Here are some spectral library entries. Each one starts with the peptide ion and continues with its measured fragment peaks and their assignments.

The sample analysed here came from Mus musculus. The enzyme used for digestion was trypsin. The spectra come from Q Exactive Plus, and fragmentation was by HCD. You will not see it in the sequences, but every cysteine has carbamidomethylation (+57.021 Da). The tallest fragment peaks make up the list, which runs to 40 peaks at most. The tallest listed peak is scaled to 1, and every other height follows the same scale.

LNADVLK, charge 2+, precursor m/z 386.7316
<pre>
70.0656 : 0.10
72.0813 : 0.12 = imm. V
74.0605 : 0.03
84.0448 : 0.03
84.0811 : 0.11 = imm. K-NH3
86.0968 : 1.00 = imm. L/I
110.0713 : 0.07
120.0807 : 0.04
129.1021 : 0.13 = y1-H2O
130.0860 : 0.06 = y1-NH3
136.0754 : 0.05
147.1125 : 0.13 = y1
157.1332 : 0.06
159.0911 : 0.04
175.1187 : 0.07
183.1124 : 0.06
186.0866 : 0.04 = internal-NA
187.1435 : 0.09
199.1798 : 0.10
211.1070 : 0.04 = b2-NH3
227.1751 : 0.03
228.1336 : 0.05 = b2
258.1449 : 0.02
260.1962 : 0.09 = y2
286.1385 : 0.05 = internal-ADV
301.1136 : 0.05 = internal-NAD
313.1909 : 0.02
329.6824 : 0.02
359.2654 : 0.04 = y3
383.1523 : 0.02
400.1820 : 0.04 = internal-NADV
404.2241 : 0.04
434.2229 : 0.02
474.2916 : 0.02 = y4
545.3287 : 0.08 = y5
547.3072 : 0.08
558.3592 : 0.03
590.3015 : 0.04
642.3442 : 0.06 = y6-NH3
659.3717 : 0.11 = y6
</pre>
Reliability: 0.99